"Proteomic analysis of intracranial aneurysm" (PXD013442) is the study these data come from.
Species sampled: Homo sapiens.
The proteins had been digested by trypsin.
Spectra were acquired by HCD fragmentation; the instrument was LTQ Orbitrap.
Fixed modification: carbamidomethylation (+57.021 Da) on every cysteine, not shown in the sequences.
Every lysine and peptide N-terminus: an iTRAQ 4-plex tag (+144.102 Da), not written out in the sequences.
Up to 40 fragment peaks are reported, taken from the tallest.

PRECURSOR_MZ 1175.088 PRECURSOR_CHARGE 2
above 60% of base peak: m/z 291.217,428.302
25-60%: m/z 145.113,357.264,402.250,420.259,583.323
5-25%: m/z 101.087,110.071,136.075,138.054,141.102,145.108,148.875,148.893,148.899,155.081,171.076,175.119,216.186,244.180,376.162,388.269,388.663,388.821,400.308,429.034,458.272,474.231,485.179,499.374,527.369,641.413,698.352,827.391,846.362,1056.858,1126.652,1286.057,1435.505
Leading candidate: VLAVNQENEHLMEDYEK, 99%
Modifications: only the fixed ones
Formula: C96[13C]6H161N25[15N]2O34S
Monoisotopic mass: 2348.1562 Da
Cleavages seen: 10 of 16
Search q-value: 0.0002
From protein: Alpha-actinin-4 (ACTN4, O43707)
Position in protein: 284-300
Organism: Homo sapiens
Neutral mass: 2348.161 Da
Residues whose order the peaks leave open: Q6-M12
Annotation: 291.217 y1 +K | 420.259 y2 +E | 583.323 y3 +Y | 698.352 y4 +D | 827.391 y5 +E | 244.180 b1 +V | 357.264 b2 +L | 428.302 b3 +A | 527.369 b4 +V | 641.413 b5 +N | 402.250 y2-H2O | 216.186 a1 | 400.308 a3 | 499.374 a4 | 110.071 immonium H | 136.075 immonium Y